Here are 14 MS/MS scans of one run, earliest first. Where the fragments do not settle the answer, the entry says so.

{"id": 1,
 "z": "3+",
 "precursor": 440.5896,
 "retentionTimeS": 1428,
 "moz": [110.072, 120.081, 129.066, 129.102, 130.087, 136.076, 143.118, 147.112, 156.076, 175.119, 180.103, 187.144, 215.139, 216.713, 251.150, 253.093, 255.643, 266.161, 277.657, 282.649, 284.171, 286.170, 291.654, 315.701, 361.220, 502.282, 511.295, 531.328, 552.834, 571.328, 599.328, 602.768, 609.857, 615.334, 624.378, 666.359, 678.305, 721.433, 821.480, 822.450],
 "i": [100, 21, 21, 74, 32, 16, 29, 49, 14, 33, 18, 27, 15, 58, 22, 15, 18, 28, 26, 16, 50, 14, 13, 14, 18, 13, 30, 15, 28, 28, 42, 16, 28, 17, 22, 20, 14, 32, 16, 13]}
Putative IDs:
#1 TNAR(+28.03)GAPLNIHK, fairly high
Precursor mass error: +0.0 ppm
Share of listed intensity explained: 59%
Taxon: Mus musculus
Observed mass: 1318.747 Da
Peak assignments:
- y1, 147.112
- y2, 284.171
- y4, 511.295
- y5, 624.378
- y6, 721.433
- y6++, 361.220
- y10++, 552.834
- y11++, 609.857
- b6, 599.328
- y1-H2O, 129.102
- y1-NH3, 130.087
- y2-H2O, 266.161
- b5-H2O++, 255.643
- b6-NH3++, 291.654
- a6, 571.328
- int(GA), 129.066
- int(IH), 251.150
- immonium H, 110.072

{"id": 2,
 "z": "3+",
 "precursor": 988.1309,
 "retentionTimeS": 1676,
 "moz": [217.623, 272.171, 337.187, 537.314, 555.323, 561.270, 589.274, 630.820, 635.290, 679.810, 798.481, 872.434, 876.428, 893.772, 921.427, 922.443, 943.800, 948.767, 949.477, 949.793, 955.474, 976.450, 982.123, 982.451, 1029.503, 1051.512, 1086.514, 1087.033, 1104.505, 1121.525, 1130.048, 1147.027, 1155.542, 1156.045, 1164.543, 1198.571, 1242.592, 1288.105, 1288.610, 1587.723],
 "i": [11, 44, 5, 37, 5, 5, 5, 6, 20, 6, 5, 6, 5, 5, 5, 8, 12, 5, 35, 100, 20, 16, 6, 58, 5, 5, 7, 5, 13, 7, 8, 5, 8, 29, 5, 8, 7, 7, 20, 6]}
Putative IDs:
#1 QGPVSHSATQQPVTADKQQSHDPVS(+79.97)PR, fairly high
Precursor mass error: -0.7 ppm
Share of listed intensity explained: 59%
Taxon: Mus musculus
Observed mass: 2961.371 Da
Peak assignments:
- y2, 272.171
- y5, 635.290
- y11++, 679.810
- y16++, 921.427
- b11, 1121.525
- b11++, 561.270
- b22++, 1164.543
- y5-H3PO4, 537.314
- y8-H3PO4, 876.428
- y11-H3PO4++, 630.820
- y16-H3PO4++, 872.434
- y21-H3PO4++, 1130.048
- y22-H3PO4++, 1198.571
- b6-NH3, 589.274
- b10-NH3, 976.450
- b11-NH3, 1104.505
- b16-NH3, 1587.723
- b18-NH3++, 922.443
- b20-H2O++, 1029.503
- b22-H2O++, 1155.542
- b22-NH3++, 1156.045
- precursor-H3PO4+++, 955.474
- precursor-H2O+++, 982.123
- precursor-NH3+++, 982.451

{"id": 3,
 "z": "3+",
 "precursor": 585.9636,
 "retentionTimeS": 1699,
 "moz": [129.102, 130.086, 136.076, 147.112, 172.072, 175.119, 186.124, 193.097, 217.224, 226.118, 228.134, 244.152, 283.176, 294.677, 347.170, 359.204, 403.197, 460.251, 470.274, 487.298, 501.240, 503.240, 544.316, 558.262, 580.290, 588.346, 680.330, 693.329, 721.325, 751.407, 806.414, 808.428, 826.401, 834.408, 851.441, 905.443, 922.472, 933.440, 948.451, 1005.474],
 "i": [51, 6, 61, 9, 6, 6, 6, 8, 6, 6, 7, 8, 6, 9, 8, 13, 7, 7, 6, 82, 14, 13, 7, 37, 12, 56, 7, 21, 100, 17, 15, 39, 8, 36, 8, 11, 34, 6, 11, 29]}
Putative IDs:
#1 RQTN(+0.98)GYLNGYTPSRK, fairly high
#2 RQ(+0.98)TNGYLNGYTPSRK, very low
Localization is not certain.
Precursor mass error: -0.6 ppm
Share of listed intensity explained: 86%
Taxon: Mus musculus
Observed mass: 1754.869 Da
Peak assignments for the first candidate:
- y1, 147.112
- y4, 487.298
- y4++, 244.152
- y5, 588.346
- y5++, 294.677
- y6, 751.407
- y7, 808.428
- y8, 922.472
- b4, 501.240
- b5, 558.262
- b6, 721.325
- b7, 834.408
- b8, 948.451
- b9, 1005.474
- b9++, 503.240
- y1-H2O, 129.102
- y1-NH3, 130.086
- y4-NH3, 470.274
- y8-NH3, 905.443
- a6, 693.329
- a7, 806.414
- precursor-NH3+++, 580.290
- int(NG), 172.072
- int(LN), 228.134
- immonium Y, 136.076

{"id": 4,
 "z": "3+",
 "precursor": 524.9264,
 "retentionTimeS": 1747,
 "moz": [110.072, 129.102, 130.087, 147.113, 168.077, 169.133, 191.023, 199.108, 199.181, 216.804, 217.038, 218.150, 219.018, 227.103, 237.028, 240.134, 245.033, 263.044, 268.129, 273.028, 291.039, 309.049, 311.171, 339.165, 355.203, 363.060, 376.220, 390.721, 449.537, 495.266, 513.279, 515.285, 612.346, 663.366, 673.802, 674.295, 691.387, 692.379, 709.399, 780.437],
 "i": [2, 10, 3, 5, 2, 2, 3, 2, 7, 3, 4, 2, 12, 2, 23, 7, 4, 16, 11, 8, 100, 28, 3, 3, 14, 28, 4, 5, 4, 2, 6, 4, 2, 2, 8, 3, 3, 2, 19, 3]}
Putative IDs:
#1 LIPEEEEEKEEAK, medium
#2 HANFHFRTEGGTAK, very low
Different peptides fit this precursor.
Observed mass: 1571.757 Da
Peak assignments for the first candidate:
- y1, 147.113
- y2, 218.150
- y11++, 673.802
- y11+++, 449.537
- y1-H2O, 129.102
- y1-NH3, 130.087
- a2, 199.181

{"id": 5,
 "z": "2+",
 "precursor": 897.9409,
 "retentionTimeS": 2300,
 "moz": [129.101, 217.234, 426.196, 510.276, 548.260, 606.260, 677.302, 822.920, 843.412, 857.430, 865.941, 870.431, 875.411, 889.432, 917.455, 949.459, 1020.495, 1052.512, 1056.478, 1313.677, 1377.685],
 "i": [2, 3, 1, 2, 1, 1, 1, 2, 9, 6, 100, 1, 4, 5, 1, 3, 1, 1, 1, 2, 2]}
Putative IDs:
#1 R(+28.03)GGPGGPP(+15.99)GPLMEQMGGR, very low
#2 R(+28.03)GGPGGPPGPLM(+15.99)EQMGGR, very low
Localization is not certain.
Observed mass: 1793.867 Da
Peak assignments for the first candidate:
- y5, 548.260
- y6, 677.302
- b6, 510.276
- b10-NH3, 857.430
- precursor-NH3++, 889.432

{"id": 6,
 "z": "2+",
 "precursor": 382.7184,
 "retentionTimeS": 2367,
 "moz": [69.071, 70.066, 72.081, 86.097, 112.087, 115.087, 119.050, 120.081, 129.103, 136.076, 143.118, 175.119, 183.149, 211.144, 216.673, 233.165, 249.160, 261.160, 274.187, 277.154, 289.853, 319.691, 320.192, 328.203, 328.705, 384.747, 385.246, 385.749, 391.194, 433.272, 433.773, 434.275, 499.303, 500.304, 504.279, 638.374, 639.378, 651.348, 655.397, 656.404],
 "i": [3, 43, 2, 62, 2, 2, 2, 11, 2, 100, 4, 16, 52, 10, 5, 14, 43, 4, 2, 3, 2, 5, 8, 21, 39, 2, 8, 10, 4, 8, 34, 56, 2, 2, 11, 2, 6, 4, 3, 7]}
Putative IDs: no peptide assigned
Observed mass: 763.422 Da

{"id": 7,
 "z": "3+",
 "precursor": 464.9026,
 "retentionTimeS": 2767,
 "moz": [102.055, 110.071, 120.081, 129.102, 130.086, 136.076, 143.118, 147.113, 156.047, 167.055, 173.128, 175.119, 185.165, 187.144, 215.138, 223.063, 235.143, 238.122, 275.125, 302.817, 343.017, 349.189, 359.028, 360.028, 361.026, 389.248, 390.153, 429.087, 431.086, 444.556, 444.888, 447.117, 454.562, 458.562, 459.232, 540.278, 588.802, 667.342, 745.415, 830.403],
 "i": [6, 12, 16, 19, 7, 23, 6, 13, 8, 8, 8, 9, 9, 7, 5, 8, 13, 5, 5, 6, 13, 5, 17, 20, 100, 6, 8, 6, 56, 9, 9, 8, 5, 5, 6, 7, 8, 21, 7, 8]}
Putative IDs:
#1 HHDLEGLEIAMK, medium
Observed mass: 1391.686 Da
Peak assignments:
- y1, 147.113
- y3, 349.189
- b2, 275.125
- b3, 390.153
- y1-H2O, 129.102
- y1-NH3, 130.086
- precursor-NH3+++, 459.232
- immonium E, 102.055
- immonium H, 110.071

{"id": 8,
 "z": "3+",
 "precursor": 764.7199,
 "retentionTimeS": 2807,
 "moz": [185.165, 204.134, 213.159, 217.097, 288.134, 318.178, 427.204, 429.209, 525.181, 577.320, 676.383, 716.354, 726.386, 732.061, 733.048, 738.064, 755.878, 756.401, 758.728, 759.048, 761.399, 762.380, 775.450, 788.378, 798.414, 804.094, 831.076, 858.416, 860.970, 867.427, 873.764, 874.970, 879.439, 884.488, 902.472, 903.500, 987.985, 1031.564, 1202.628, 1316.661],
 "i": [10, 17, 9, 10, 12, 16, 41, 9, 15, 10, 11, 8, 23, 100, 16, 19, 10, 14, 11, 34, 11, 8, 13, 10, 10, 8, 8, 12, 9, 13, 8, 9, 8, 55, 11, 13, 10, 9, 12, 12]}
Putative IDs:
#1 SRNS(+79.97)PLLDRASLGQASIQNGK, low
#2 S(+79.97)RNSPLLDRASLGQASIQNGK, very low
Localization is not certain.
Taxon: Mus musculus
Observed mass: 2291.138 Da
Peak assignments for the first candidate:
- y2, 204.134
- y3, 318.178
- y9, 902.472
- y17++, 884.488
- b4, 525.181
- b14++, 788.378
- b16++, 867.427
- b18++, 987.985
- y4-NH3, 429.209
- b4-H3PO4, 427.204
- b16-H2O++, 858.416
- b17-H3PO4++, 874.970
- precursor-H3PO4+++, 732.061
- precursor-H2O+++, 758.728
- precursor-NH3+++, 759.048

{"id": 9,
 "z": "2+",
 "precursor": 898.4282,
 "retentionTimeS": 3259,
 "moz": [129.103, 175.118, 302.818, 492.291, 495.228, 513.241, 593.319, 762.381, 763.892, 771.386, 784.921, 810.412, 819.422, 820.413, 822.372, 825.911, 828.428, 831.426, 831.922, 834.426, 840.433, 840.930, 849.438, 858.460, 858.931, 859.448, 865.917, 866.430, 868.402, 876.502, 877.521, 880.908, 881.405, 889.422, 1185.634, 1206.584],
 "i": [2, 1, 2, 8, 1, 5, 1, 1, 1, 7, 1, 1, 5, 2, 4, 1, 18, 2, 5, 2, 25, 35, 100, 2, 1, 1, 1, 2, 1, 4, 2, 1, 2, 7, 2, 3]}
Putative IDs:
#1 ERASS(+79.97)PPDRIDIFGR, medium
#2 ERAS(+79.97)SPPDRIDIFGR, very low
Localization is not certain.
Taxon: Mus musculus
Observed mass: 1794.842 Da
Peak assignments for the first candidate:
- y1, 175.118
- y4, 492.291
- y7, 876.502
- y10, 1185.634
- y10++, 593.319
- y14-H3PO4++, 784.921
- b5-H3PO4, 513.241
- b8-H3PO4, 822.372
- b11-H3PO4, 1206.584
- b14-H3PO4++, 762.381
- precursor-H3PO4++, 849.438
- precursor-H2O++, 889.422

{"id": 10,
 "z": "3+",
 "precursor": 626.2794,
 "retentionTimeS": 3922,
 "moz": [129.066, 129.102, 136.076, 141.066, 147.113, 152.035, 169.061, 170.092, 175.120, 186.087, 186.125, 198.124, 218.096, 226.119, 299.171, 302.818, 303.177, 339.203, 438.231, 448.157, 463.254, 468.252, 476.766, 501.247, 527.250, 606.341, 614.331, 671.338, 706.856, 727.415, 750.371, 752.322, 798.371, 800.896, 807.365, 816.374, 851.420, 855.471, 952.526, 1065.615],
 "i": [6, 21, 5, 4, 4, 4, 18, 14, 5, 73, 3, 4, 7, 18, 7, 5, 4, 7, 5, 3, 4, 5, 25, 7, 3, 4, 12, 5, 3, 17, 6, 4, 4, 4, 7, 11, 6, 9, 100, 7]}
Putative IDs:
#1 NMPWNVDTLSKDGFSK and a calcium ion in place of two protons (+37.947 Da), position not fixed by the fragments, low
Observed mass: 1875.816 Da
Peak assignments:
- y1, 147.113
- y4, 438.231
- y14++, 816.374
- y1-H2O, 129.102
- y7-H2O, 750.371
- y14-H2O++, 807.365
- a2, 218.096

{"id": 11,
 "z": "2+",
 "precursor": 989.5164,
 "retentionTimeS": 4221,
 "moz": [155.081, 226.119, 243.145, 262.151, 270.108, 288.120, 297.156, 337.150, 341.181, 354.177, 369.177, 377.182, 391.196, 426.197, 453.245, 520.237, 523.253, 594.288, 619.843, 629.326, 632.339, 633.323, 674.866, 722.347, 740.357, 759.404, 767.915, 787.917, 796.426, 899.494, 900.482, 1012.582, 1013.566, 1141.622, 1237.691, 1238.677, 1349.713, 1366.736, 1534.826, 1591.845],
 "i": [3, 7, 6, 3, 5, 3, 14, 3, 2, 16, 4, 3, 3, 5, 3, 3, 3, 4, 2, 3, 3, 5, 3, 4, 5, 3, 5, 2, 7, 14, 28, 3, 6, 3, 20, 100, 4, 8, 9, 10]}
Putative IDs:
#1 EASVGPAQPQLPAVLQ(+0.98)ESR, high
Precursor mass error: +0.8 ppm
Share of listed intensity explained: 83%
Taxon: Mus musculus
Observed mass: 1977.018 Da
Peak assignments:
- y2, 262.151
- y3, 391.196
- y4, 520.237
- y5, 633.323
- y8, 900.482
- y9, 1013.566
- y10, 1141.622
- y11, 1238.677
- y11++, 619.843
- y12, 1366.736
- y14, 1534.826
- y14++, 767.915
- y15, 1591.845
- y15++, 796.426
- b3, 288.120
- b8, 740.357
- y12-NH3, 1349.713
- y12-H2O++, 674.866
- y14-NH3++, 759.404
- y15-NH3++, 787.917
- b3-H2O, 270.108
- b4-H2O, 369.177
- b5-H2O, 426.197
- b6-H2O, 523.253
- b7-H2O, 594.288
- b8-H2O, 722.347
- int(GP), 155.081
- int(QP), 226.119
- int(PAQ), 297.156
- int(SVGP), 341.181
- int(QPQ), 354.177

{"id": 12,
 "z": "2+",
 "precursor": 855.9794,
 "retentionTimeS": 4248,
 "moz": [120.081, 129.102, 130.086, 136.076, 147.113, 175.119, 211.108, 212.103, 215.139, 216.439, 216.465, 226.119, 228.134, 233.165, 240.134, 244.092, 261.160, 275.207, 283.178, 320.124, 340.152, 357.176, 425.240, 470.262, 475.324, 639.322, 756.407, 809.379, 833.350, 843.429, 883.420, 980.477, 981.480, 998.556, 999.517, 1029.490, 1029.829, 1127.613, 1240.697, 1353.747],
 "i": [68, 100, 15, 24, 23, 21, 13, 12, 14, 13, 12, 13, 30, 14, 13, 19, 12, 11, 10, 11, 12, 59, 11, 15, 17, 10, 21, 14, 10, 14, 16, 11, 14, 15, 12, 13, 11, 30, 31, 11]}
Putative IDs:
#1 LNELLENFYVTVKK picked at isotope +1, high
Share of listed intensity explained: 61%
Taxon: Mus musculus
Observed mass: 1709.944 Da (M+1 peak)
Peak assignments:
- y1, 147.113
- y2, 275.207
- y4, 475.324
- y8, 998.556
- y9, 1127.613
- y10, 1240.697
- b2, 228.134
- b3, 357.176
- b4, 470.262
- y1-H2O, 129.102
- y1-NH3, 130.086
- b2-NH3, 211.108
- b3-NH3, 340.152
- int(NE), 244.092
- immonium F, 120.081
- immonium Y, 136.076

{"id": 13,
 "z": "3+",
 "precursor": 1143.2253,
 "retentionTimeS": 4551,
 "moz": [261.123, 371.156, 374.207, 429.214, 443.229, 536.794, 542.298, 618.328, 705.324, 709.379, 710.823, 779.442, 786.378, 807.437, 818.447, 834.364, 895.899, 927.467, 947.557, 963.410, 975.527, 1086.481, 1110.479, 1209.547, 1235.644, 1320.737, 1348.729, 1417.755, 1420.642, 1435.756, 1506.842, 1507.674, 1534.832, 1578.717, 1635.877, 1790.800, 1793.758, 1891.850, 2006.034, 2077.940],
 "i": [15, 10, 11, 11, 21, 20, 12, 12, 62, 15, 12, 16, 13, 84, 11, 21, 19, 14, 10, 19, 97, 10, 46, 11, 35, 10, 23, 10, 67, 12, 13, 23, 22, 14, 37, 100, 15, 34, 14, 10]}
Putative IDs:
#1 YLRSTSVPAPYISVTPDASPNVFEEPESNMK picked at isotope +2, high
Share of listed intensity explained: 92%
Taxon: Mus musculus
Observed mass: 3426.654 Da (M+2 peak)
Peak assignments:
- y6, 705.324
- y7, 834.364
- y8, 963.410
- y9, 1110.479
- y10, 1209.547
- y12, 1420.642
- y12++, 710.823
- y13, 1507.674
- y14, 1578.717
- y16, 1790.800
- y16++, 895.899
- y17, 1891.850
- y19, 2077.940
- b7, 807.437
- b9, 975.527
- b10++, 536.794
- b11, 1235.644
- b11++, 618.328
- b12, 1348.729
- b13, 1435.756
- b14, 1534.832
- b15, 1635.877
- b15++, 818.447
- b19, 2006.034
- b13-H2O, 1417.755
- b13-H2O++, 709.379
- a7, 779.442
- a12, 1320.737
- a14, 1506.842
- int(PY), 261.123
- int(PDAS), 371.156
- int(PYI), 374.207
- int(PAPY), 429.214
- int(PAPYI), 542.298

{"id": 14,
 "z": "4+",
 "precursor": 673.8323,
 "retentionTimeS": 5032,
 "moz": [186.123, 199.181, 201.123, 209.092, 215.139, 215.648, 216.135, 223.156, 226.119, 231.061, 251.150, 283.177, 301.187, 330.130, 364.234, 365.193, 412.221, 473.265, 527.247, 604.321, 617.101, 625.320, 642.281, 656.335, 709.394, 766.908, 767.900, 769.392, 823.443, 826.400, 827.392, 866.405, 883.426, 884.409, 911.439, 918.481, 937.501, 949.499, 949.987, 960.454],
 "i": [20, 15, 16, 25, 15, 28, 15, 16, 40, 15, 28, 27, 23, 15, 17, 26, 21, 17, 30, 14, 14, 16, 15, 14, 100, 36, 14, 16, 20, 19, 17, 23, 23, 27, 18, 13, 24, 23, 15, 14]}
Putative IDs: no reliable match
Observed mass: 2691.300 Da

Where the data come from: The biological material was derived from Mus musculus. The sample: strain: NRAS-mutated mouse melanoma cells; material: cultured melanoma cells; medium: HAM F-12 with 10% fetal bovine serum; extract: anti-ARAF immunoprecipitation, on-bead tryptic digest. Proteolytic enzyme: trypsin. Acquisition details: instrument Q Exactive HF-X, fragmentation HCD.